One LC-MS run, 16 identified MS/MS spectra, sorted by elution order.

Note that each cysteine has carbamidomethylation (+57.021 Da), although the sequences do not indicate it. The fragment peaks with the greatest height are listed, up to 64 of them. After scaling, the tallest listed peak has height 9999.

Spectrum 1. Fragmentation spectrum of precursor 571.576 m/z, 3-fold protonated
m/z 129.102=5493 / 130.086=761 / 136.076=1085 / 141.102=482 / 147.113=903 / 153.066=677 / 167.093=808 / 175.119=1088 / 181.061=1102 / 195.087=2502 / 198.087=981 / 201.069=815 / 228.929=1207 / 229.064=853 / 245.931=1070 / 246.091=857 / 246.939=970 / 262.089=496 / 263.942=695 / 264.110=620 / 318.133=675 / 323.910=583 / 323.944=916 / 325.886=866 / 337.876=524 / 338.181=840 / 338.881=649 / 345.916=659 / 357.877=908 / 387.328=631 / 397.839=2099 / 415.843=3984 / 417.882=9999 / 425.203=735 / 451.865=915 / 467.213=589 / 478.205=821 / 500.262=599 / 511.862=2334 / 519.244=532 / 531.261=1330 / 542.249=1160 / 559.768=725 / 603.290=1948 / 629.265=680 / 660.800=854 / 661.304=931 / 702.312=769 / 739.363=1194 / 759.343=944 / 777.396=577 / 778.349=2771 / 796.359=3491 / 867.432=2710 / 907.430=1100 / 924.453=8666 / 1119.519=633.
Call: MNM[Oxidation]DSGHGGATGRYDK
Certainty: 95%
Modified residues: oxidation on M3
Identified fragments: 147.113 -> y1, 425.203 -> y3, 867.432 -> y8, 924.453 -> y9, 531.261 -> y10²⁺, 559.768 -> y11²⁺, 603.290 -> y12²⁺, 660.800 -> y13²⁺, 246.091 -> b2, 129.102 -> y1-H2O, 130.086 -> y1-NH3, 907.430 -> y9-NH3, 229.064 -> b2-NH3, 136.076 -> imm Y, 661.304 -> y13²⁺ isotope

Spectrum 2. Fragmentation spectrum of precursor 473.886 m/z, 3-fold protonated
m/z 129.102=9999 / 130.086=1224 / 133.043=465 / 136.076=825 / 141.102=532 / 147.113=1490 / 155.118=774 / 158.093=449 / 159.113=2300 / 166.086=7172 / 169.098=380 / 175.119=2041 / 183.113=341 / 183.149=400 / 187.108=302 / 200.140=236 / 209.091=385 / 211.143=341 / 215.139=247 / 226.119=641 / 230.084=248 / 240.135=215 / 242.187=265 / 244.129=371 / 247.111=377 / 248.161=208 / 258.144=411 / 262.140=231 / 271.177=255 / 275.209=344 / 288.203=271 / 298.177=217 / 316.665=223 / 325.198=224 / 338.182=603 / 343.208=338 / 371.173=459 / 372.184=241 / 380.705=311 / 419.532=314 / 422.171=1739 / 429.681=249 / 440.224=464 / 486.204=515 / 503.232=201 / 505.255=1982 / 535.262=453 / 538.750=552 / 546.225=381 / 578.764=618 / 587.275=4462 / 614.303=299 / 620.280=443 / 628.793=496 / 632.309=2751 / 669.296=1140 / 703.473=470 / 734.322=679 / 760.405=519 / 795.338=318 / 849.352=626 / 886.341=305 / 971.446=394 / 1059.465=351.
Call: VM[Oxidation]PARDNDGCIR
Certainty: 99%
Modified residues: oxidation on M2
Identified fragments: 175.119 -> y1, 288.203 -> y2, 505.255 -> y4, 620.280 -> y5, 734.322 -> y6, 849.352 -> y7, 503.232 -> y8²⁺, 538.750 -> y9²⁺, 587.275 -> y10²⁺, 247.111 -> b2, 158.093 -> y1-NH3, 271.177 -> y2-NH3, 1059.465 -> y9-NH3, 578.764 -> y10-NH3²⁺, 183.113 -> b2-CH4SO, 669.296 -> b6-NH3, 325.198 -> internal-PAR, 440.224 -> internal-PARD, 133.043 -> imm C(cam)

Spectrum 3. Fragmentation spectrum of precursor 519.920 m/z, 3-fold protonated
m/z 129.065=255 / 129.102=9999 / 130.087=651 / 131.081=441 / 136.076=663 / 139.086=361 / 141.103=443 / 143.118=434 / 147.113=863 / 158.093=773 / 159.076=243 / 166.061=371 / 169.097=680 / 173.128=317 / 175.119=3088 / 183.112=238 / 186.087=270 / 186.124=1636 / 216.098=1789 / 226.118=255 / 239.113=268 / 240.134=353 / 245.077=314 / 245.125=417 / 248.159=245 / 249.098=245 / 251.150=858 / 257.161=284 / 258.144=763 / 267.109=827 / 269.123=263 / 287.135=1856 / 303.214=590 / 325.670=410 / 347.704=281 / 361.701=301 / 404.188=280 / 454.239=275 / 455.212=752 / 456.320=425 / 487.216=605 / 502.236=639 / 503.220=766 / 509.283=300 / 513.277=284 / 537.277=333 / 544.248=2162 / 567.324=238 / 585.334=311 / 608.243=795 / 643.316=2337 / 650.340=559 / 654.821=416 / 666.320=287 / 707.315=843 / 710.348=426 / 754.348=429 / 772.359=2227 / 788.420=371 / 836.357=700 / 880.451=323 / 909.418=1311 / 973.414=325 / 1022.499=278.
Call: GKTNALHEVGM[Oxidation]NDR
Certainty: 99%
Modified residues: oxidation on M11
Identified fragments: 175.119 -> y1, 404.188 -> y3, 608.243 -> y5, 707.315 -> y6, 836.357 -> y7, 973.414 -> y8, 487.216 -> y8²⁺, 186.124 -> b2, 585.334 -> b6, 361.701 -> b7²⁺, 158.093 -> y1-NH3, 267.109 -> y4-H2O²⁺, 544.248 -> y5-CH4SO, 643.316 -> y6-CH4SO, 772.359 -> y7-CH4SO, 909.418 -> y8-CH4SO, 455.212 -> y8-CH4SO²⁺, 1022.499 -> y9-CH4SO, 169.097 -> b2-NH3, 454.239 -> b5-H2O, 567.324 -> b6-H2O, 269.123 -> internal-TNA-H2O, 287.135 -> internal-TNA

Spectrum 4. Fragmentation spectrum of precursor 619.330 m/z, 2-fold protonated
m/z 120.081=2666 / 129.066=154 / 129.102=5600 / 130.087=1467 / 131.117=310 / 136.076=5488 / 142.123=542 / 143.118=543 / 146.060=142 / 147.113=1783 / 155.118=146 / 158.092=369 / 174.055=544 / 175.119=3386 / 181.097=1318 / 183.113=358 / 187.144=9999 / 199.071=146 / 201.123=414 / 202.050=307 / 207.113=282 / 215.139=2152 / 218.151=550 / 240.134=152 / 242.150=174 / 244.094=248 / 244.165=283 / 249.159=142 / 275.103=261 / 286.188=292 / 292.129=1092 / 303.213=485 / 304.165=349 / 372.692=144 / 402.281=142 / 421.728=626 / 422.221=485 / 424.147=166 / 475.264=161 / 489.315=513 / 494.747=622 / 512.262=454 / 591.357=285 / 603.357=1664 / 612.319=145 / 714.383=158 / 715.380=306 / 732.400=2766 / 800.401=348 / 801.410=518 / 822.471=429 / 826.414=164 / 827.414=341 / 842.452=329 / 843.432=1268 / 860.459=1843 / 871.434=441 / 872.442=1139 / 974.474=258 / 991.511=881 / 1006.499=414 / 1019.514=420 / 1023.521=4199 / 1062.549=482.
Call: TIYQENSVKR
Certainty: 99%
Modified residues: none
Identified fragments: 175.119 -> y1, 303.213 -> y2, 402.281 -> y3, 489.315 -> y4, 603.357 -> y5, 732.400 -> y6, 860.459 -> y7, 1023.521 -> y8, 512.262 -> y8²⁺, 215.139 -> b2, 158.092 -> y1-NH3, 286.188 -> y2-NH3, 714.383 -> y6-H2O, 715.380 -> y6-NH3, 842.452 -> y7-H2O, 843.432 -> y7-NH3, 421.728 -> y7-H2O²⁺, 422.221 -> y7-NH3²⁺, 1006.499 -> y8-NH3, 187.144 -> a2, 244.094 -> internal-EN, 292.129 -> internal-YQ, 136.076 -> imm Y

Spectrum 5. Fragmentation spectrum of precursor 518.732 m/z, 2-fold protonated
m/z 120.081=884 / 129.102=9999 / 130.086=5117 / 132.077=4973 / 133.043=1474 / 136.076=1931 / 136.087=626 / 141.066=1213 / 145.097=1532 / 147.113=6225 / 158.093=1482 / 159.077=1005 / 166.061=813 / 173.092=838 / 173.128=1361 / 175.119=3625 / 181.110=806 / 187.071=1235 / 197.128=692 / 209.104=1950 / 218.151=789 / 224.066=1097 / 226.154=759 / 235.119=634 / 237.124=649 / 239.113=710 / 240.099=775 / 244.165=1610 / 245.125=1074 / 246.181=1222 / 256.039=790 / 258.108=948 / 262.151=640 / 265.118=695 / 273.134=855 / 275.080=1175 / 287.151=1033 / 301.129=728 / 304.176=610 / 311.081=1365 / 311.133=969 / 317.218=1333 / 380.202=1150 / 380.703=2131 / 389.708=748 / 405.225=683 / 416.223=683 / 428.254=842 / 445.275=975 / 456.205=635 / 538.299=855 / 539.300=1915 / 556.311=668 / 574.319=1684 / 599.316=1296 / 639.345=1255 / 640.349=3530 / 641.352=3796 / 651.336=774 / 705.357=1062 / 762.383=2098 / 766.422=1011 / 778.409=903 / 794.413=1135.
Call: NCGMEQAVK
Certainty: 99%
Modified residues: only the fixed ones
Identified fragments: 147.113 -> y1, 246.181 -> y2, 317.218 -> y3, 445.275 -> y4, 574.319 -> y5, 705.357 -> y6, 762.383 -> y7, 275.080 -> b2, 129.102 -> y1-H2O, 130.086 -> y1-NH3, 428.254 -> y4-NH3, 556.311 -> y5-H2O, 133.043 -> imm C(cam)

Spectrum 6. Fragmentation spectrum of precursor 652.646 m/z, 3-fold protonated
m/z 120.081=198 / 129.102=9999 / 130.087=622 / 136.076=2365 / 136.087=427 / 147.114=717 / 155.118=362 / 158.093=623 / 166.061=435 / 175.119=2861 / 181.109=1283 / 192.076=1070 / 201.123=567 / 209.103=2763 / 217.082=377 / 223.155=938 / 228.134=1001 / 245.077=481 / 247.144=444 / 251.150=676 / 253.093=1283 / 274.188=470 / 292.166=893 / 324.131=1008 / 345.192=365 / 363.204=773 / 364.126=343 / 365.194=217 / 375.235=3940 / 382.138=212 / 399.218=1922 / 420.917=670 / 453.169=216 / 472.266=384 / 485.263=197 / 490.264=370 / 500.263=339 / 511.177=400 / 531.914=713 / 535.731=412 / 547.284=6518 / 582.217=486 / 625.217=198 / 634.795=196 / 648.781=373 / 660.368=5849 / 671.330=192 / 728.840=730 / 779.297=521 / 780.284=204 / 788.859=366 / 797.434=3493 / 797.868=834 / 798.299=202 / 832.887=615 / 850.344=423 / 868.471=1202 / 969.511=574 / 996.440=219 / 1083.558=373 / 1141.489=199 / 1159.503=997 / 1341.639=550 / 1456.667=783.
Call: YKAHDEENTAHIGDTVR
Certainty: 98%
Modified residues: none
Identified fragments: 175.119 -> y1, 274.188 -> y2, 375.235 -> y3, 490.264 -> y4, 547.284 -> y5, 660.368 -> y6, 797.434 -> y7, 399.218 -> y7²⁺, 868.471 -> y8, 969.511 -> y9, 485.263 -> y9²⁺, 1083.558 -> y10, 1341.639 -> y12, 671.330 -> y12²⁺, 1456.667 -> y13, 728.840 -> y13²⁺, 531.914 -> y14³⁺, 832.887 -> y15²⁺, 292.166 -> b2, 363.204 -> b3, 500.263 -> b4, 1159.503 -> b10, 648.781 -> b11²⁺, 158.093 -> y1-NH3, 788.859 -> y14-NH3²⁺, 345.192 -> b3-H2O, 535.731 -> b9-H2O²⁺, 1141.489 -> b10-H2O, 472.266 -> a4, 181.109 -> internal-AH-CO, 201.123 -> internal-TV, 209.103 -> internal-AH, 217.082 -> internal-DT, 223.155 -> internal-HI-CO, 245.077 -> internal-DE, 251.150 -> internal-HI, 253.093 -> internal-HD, 324.131 -> internal-AHD, 364.126 -> internal-HDE-H2O, 382.138 -> internal-HDE, 511.177 -> internal-HDEE, 136.076 -> imm Y

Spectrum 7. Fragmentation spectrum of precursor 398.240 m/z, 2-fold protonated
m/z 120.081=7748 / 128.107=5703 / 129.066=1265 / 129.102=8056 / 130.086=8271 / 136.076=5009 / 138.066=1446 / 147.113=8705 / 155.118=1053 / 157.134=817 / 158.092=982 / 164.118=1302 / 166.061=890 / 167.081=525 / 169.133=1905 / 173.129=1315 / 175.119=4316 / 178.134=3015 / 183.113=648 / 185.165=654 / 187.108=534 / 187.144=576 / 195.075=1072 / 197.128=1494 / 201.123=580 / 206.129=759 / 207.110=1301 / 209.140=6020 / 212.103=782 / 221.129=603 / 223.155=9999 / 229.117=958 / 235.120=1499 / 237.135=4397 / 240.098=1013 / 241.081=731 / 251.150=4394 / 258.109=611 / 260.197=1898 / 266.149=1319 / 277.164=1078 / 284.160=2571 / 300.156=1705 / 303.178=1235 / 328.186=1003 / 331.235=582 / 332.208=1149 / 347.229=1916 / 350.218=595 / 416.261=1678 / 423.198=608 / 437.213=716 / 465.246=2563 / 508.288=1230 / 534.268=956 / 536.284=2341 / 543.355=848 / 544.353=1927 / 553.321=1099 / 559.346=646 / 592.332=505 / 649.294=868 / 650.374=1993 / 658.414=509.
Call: HVLDAIK
Certainty: 99%
Modified residues: none
Identified fragments: 147.113 -> y1, 260.197 -> y2, 331.235 -> y3, 559.346 -> y5, 658.414 -> y6, 237.135 -> b2, 350.218 -> b3, 465.246 -> b4, 536.284 -> b5, 129.102 -> y1-H2O, 130.086 -> y1-NH3, 332.208 -> b3-H2O, 209.140 -> a2, 508.288 -> a5, 300.156 -> internal-LDA, 328.186 -> internal-VLD

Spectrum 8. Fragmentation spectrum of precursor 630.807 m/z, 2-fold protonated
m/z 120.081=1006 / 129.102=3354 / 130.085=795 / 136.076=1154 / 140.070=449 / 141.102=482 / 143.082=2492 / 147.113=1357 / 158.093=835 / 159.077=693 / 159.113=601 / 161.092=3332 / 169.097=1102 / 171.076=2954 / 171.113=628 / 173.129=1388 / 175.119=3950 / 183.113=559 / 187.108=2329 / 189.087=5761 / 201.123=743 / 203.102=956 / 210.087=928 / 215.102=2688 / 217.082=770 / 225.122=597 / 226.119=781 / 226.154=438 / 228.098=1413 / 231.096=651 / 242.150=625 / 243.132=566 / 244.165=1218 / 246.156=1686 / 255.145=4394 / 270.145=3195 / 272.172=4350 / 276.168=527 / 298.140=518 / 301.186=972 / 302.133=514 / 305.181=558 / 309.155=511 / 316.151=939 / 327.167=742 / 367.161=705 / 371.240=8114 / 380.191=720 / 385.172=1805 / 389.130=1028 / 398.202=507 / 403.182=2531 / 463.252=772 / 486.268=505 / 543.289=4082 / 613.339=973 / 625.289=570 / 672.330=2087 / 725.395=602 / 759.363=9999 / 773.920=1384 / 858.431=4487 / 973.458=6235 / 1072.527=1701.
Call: STVDVSEGDVPR
Certainty: 99%
Modified residues: none
Identified fragments: 175.119 -> y1, 272.172 -> y2, 371.240 -> y3, 486.268 -> y4, 543.289 -> y5, 672.330 -> y6, 759.363 -> y7, 858.431 -> y8, 973.458 -> y9, 1072.527 -> y10, 189.087 -> b2, 403.182 -> b4, 158.093 -> y1-NH3, 255.145 -> y2-NH3, 171.076 -> b2-H2O, 270.145 -> b3-H2O, 385.172 -> b4-H2O, 161.092 -> a2, 159.113 -> internal-VS-CO, 169.097 -> internal-VS-H2O, 173.129 -> internal-TV-CO, 183.113 -> internal-TV-H2O, 187.108 -> internal-VS, 201.123 -> internal-TV, 215.102 -> internal-VD, 217.082 -> internal-SE, 298.140 -> internal-TVD-H2O, 302.133 -> internal-DVS, 316.151 -> internal-TVD, 389.130 -> internal-SEGD

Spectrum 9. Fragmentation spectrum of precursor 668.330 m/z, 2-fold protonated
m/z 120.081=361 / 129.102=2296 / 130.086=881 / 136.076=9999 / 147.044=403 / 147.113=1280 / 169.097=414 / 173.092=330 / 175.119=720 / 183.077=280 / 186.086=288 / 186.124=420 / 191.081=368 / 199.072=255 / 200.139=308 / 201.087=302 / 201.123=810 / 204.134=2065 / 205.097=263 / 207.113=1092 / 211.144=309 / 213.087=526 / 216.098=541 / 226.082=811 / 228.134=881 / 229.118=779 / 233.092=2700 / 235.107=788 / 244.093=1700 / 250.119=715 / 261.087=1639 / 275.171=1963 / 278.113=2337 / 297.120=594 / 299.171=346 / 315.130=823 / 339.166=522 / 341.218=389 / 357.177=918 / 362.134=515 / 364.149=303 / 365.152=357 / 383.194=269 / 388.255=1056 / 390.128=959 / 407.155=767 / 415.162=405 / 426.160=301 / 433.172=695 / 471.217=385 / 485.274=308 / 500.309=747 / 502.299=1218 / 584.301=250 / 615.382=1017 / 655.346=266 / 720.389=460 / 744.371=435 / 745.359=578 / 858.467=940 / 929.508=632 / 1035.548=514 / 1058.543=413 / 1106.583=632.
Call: YNEANELNLAGK
Certainty: 99%
Modified residues: none
Identified fragments: 147.113 -> y1, 204.134 -> y2, 275.171 -> y3, 388.255 -> y4, 502.299 -> y5, 615.382 -> y6, 858.467 -> y8, 929.508 -> y9, 1058.543 -> y10, 278.113 -> b2, 407.155 -> b3, 129.102 -> y1-H2O, 130.086 -> y1-NH3, 186.124 -> y2-H2O, 485.274 -> y5-NH3, 261.087 -> b2-NH3, 390.128 -> b3-NH3, 250.119 -> a2, 173.092 -> internal-EA-CO, 183.077 -> internal-EA-H2O, 186.086 -> internal-AN, 200.139 -> internal-LN-CO, 201.087 -> internal-EA, 216.098 -> internal-NE-CO, 226.082 -> internal-NE-H2O, 228.134 -> internal-LN, 244.093 -> internal-NE, 297.120 -> internal-NEA-H2O, 299.171 -> internal-NLA, 315.130 -> internal-NEA, 339.166 -> internal-NEL-H2O, 341.218 -> internal-LNL, 357.177 -> internal-NEL, 471.217 -> internal-NELN, 136.076 -> imm Y

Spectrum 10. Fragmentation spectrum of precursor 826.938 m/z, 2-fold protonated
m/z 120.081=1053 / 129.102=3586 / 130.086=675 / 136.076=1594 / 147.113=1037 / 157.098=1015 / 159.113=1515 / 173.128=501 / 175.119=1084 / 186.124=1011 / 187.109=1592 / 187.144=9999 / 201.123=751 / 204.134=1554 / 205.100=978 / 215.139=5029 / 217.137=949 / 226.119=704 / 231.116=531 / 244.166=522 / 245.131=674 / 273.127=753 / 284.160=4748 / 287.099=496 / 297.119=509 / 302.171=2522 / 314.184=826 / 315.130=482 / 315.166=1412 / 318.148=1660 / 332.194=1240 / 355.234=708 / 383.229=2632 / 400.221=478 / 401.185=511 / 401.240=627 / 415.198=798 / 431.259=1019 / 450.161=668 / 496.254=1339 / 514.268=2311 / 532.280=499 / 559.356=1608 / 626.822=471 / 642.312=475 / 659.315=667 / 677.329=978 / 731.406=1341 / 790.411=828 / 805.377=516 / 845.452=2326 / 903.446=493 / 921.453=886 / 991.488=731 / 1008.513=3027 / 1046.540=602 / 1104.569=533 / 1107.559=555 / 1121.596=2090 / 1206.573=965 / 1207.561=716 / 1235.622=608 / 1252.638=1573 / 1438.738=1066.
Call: TISVMLYNGDKVQGK
Certainty: 99%
Modified residues: none
Identified fragments: 147.113 -> y1, 204.134 -> y2, 332.194 -> y3, 431.259 -> y4, 559.356 -> y5, 731.406 -> y7, 845.452 -> y8, 1008.513 -> y9, 1121.596 -> y10, 1252.638 -> y11, 626.822 -> y11²⁺, 1438.738 -> y13, 215.139 -> b2, 302.171 -> b3, 401.240 -> b4, 532.280 -> b5, 129.102 -> y1-H2O, 130.086 -> y1-NH3, 186.124 -> y2-H2O, 187.109 -> y2-NH3, 314.184 -> y3-H2O, 315.166 -> y3-NH3, 991.488 -> y9-NH3, 1104.569 -> y10-NH3, 284.160 -> b3-H2O, 383.229 -> b4-H2O, 514.268 -> b5-H2O, 790.411 -> b7-H2O, 187.144 -> a2, 173.128 -> internal-IS-CO, 201.123 -> internal-IS, 217.137 -> internal-ML-CO, 231.116 -> internal-VM, 245.131 -> internal-ML, 287.099 -> internal-NGD, 318.148 -> internal-SVM, 400.221 -> internal-GDKV, 450.161 -> internal-YNGD, 136.076 -> imm Y

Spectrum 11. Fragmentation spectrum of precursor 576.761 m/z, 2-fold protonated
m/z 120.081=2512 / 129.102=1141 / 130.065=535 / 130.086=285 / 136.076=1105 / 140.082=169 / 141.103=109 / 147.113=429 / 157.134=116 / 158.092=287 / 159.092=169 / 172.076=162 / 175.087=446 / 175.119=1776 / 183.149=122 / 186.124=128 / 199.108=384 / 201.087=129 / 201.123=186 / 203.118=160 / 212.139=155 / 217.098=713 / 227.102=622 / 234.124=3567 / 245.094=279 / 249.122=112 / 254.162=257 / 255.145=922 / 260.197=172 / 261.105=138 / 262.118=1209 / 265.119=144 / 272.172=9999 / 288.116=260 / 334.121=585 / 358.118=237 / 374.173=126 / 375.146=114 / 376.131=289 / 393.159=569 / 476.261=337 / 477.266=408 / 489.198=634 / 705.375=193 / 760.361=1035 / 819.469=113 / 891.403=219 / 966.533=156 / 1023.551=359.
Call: NFMPEFDPR
Certainty: 98%
Modified residues: none
Identified fragments: 175.119 -> y1, 272.172 -> y2, 760.361 -> y6, 891.403 -> y7, 262.118 -> b2, 393.159 -> b3, 158.092 -> y1-NH3, 254.162 -> y2-H2O, 255.145 -> y2-NH3, 245.094 -> b2-NH3, 375.146 -> b3-H2O, 376.131 -> b3-NH3, 234.124 -> a2, 199.108 -> internal-PE-CO, 227.102 -> internal-PE, 374.173 -> internal-PEF, 489.198 -> internal-PEFD, 120.081 -> imm F

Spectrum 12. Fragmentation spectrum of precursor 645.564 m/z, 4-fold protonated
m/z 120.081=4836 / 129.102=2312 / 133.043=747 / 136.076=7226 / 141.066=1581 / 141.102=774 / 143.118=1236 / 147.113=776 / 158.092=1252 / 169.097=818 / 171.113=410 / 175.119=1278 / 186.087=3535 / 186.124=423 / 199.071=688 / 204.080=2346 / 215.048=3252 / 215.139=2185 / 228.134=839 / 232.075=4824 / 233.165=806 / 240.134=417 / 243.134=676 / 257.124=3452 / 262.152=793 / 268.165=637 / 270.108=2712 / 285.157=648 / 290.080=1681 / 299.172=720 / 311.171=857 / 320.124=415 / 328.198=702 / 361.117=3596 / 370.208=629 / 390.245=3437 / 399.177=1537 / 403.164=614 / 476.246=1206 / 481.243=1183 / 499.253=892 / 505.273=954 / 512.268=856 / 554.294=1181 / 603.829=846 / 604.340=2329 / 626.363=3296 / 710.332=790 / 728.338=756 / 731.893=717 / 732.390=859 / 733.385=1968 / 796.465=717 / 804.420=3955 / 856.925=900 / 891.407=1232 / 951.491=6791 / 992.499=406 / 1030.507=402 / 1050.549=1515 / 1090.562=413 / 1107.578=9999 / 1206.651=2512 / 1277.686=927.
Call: NFHISEYIYSSVFNHDPERPK
Certainty: 90%
Modified residues: none
Identified fragments: 147.113 -> y1, 626.363 -> y5, 992.499 -> y8, 399.177 -> b3, 512.268 -> b4, 728.338 -> b6, 891.407 -> b7, 129.102 -> y1-H2O, 710.332 -> b6-H2O, 120.081 -> imm F, 136.076 -> imm Y

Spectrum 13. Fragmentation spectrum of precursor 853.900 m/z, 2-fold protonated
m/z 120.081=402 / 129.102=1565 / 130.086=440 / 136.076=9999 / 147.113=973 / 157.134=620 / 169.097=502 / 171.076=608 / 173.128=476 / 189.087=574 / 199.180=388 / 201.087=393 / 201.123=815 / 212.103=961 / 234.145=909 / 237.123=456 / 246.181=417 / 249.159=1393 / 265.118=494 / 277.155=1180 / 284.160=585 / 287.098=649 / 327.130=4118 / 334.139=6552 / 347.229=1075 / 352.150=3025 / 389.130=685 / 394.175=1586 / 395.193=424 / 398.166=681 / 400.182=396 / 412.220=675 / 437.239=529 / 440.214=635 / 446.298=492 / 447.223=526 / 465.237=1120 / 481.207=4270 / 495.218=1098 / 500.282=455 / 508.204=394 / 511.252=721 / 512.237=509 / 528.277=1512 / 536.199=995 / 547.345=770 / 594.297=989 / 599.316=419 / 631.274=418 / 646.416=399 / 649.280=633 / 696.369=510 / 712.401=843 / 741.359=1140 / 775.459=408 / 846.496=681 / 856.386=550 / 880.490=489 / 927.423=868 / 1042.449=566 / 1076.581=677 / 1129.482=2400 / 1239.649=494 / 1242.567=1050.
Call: STYLISDADFISCSK
Certainty: 99%
Modified residues: only the fixed ones
Identified fragments: 147.113 -> y1, 234.145 -> y2, 394.175 -> y3, 481.207 -> y4, 594.297 -> y5, 741.359 -> y6, 856.386 -> y7, 927.423 -> y8, 1042.449 -> y9, 1129.482 -> y10, 1242.567 -> y11, 189.087 -> b2, 352.150 -> b3, 465.237 -> b4, 129.102 -> y1-H2O, 130.086 -> y1-NH3, 171.076 -> b2-H2O, 334.139 -> b3-H2O, 447.223 -> b4-H2O, 437.239 -> a4, 173.128 -> internal-IS-CO, 201.123 -> internal-IS, 237.123 -> internal-TY-CO, 249.159 -> internal-YL-CO, 265.118 -> internal-TY, 277.155 -> internal-YL, 389.130 -> internal-SDAD, 120.081 -> imm F, 136.076 -> imm Y

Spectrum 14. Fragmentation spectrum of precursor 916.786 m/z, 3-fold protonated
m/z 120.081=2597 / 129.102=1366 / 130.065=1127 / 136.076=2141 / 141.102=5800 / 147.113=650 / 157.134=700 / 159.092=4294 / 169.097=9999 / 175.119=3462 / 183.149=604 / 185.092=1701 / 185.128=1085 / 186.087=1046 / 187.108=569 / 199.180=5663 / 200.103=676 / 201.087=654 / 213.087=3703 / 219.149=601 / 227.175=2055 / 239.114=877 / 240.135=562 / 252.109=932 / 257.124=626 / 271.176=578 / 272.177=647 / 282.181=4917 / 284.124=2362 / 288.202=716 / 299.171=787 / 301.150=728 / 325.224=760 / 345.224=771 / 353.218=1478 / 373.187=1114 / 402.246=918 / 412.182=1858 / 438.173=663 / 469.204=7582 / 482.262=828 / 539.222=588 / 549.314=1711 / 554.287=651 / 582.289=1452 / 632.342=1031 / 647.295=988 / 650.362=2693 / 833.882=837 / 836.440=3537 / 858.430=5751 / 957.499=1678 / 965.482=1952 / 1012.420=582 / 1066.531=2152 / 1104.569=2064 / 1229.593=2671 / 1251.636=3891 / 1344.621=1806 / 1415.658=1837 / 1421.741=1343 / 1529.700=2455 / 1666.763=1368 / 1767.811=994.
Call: ILPALAESWTHNADYTEWTFNLR
Certainty: 99%
Modified residues: none
Identified fragments: 175.119 -> y1, 288.202 -> y2, 402.246 -> y3, 549.314 -> y4, 650.362 -> y5, 836.440 -> y6, 965.482 -> y7, 1066.531 -> y8, 1229.593 -> y9, 1344.621 -> y10, 1415.658 -> y11, 1529.700 -> y12, 1666.763 -> y13, 833.882 -> y13²⁺, 1767.811 -> y14, 227.175 -> b2, 271.176 -> y2-NH3, 199.180 -> a2, 282.181 -> internal-LPA, 353.218 -> internal-PALA, 438.173 -> internal-HNAD, 482.262 -> internal-PALAE, 120.081 -> imm F, 136.076 -> imm Y, 159.092 -> imm W

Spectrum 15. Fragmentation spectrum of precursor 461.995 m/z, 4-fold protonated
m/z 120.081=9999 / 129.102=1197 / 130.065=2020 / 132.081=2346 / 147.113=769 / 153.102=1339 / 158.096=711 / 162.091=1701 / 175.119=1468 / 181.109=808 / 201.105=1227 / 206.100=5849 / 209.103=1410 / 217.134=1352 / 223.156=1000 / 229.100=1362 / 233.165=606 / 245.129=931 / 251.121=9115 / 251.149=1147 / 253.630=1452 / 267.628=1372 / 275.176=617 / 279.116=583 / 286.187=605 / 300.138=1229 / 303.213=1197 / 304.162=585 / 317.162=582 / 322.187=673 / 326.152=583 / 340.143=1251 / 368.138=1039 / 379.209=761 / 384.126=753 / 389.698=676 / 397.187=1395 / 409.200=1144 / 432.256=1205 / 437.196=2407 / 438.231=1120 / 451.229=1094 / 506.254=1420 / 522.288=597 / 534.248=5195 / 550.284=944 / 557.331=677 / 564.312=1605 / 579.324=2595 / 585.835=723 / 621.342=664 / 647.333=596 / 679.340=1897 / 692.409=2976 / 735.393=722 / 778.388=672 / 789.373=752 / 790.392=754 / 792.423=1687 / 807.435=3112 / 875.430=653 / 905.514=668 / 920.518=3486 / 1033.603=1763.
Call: MFPPMAHILDLFERK
Certainty: 99%
Modified residues: none
Identified fragments: 147.113 -> y1, 303.213 -> y2, 432.256 -> y3, 579.324 -> y4, 692.409 -> y5, 807.435 -> y6, 920.518 -> y7, 1033.603 -> y8, 585.835 -> y9²⁺, 735.393 -> y12²⁺, 279.116 -> b2, 129.102 -> y1-H2O, 286.187 -> y2-NH3, 251.121 -> a2, 300.138 -> internal-PMA, 322.187 -> internal-AHI, 326.152 -> internal-PPM, 340.143 -> internal-MAH, 397.187 -> internal-PPMA, 437.196 -> internal-PMAH, 534.248 -> internal-PPMAH, 550.284 -> internal-PMAHI, 647.333 -> internal-PPMAHI, 120.081 -> imm F

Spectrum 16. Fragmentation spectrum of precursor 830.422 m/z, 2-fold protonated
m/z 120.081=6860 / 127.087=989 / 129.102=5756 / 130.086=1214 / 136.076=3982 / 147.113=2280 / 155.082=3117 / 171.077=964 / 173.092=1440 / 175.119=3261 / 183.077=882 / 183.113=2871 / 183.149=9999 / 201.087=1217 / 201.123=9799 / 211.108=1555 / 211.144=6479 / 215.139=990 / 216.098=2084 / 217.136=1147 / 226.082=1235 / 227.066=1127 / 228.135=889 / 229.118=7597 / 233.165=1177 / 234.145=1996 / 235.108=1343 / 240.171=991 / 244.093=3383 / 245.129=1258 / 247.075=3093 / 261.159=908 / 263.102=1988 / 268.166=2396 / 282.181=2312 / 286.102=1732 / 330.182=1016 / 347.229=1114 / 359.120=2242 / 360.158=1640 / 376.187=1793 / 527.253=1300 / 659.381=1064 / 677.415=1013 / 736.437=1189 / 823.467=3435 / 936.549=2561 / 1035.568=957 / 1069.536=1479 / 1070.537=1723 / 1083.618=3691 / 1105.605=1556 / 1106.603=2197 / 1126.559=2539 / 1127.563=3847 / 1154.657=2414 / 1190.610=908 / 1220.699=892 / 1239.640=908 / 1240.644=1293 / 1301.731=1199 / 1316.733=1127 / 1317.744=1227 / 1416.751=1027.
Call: NEDFAFLSFSILTR
Certainty: 99%
Modified residues: none
Identified fragments: 175.119 -> y1, 736.437 -> y6, 823.467 -> y7, 936.549 -> y8, 1083.618 -> y9, 1154.657 -> y10, 1301.731 -> y11, 1416.751 -> y12, 244.093 -> b2, 359.120 -> b3, 226.082 -> b2-H2O, 227.066 -> b2-NH3, 216.098 -> a2, 120.081 -> imm F

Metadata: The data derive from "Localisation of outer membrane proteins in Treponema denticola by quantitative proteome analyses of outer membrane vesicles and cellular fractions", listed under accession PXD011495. Taxonomy: Treponema denticola ATCC 35405. Sample conditions: strain: ATCC 35405. Proteins were subjected to digestion with trypsin. Source instrument: Q Exactive.